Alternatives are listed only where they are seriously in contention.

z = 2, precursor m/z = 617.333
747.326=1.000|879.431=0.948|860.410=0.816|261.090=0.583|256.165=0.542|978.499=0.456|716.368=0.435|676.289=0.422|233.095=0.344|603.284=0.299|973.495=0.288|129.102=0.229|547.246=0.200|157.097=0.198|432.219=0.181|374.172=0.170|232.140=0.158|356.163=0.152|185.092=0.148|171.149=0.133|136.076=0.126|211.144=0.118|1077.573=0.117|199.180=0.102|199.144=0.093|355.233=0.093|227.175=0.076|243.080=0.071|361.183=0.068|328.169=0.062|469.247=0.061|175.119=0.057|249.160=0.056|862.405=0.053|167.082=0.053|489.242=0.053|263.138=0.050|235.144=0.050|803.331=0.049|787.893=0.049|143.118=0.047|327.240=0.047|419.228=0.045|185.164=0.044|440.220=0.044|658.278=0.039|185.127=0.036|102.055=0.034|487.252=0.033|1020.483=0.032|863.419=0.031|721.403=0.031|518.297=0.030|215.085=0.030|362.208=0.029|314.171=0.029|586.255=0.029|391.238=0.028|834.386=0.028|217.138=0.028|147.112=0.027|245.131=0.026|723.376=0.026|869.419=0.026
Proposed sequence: GVVVYLNQEGR
Est. probability: 0.99
PTMs: none | Chemical formula: C54H88N16O17 | Calculated mass: 1232.6513 Da | Intensity explained: 41% | Cleavages seen: 9 of 10 | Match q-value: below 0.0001 | Precursor neutral mass: 1232.651 Da
Identified fragments: 175.12 is y1+ | 232.14 is y2+ | 361.18 is y3+ | 489.24 is y4+ | 603.28 is y5+ | 716.37 is y6+ | 879.43 is y7+ | 440.22 is y7++ | 978.50 is y8+ | 1077.57 is y9+ | 157.10 is b2+ | 256.17 is b3+ | 355.23 is b4+ | 518.30 is b5+ | 586.26 is y5-NH3+ | 862.41 is y7-NH3+ | 129.10 is a2+ | 327.24 is a4+ | 362.21 is int. VVY | 102.06 is imm(E) | 136.08 is imm(Y)
Looks chimeric with: EMILAEDAEGR, charge 2, m/z 617.29; its peaks: 261.09 is b2+ | 374.17 is b3+ | 432.22 is y4+ | 547.25 is y5+ | 676.29 is y6+ | 747.33 is y7+ | 860.41 is y8+ | 973.50 is y9+

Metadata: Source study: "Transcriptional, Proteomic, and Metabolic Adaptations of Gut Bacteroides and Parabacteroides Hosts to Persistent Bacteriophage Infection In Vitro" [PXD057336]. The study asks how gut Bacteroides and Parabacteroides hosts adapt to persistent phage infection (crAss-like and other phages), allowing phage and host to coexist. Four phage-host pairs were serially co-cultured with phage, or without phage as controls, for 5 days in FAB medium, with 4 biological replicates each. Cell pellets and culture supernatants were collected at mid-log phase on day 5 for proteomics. Digest: trypsin. For these measurements the instrument was Orbitrap Exploris 480 and fragmentation was done by HCD.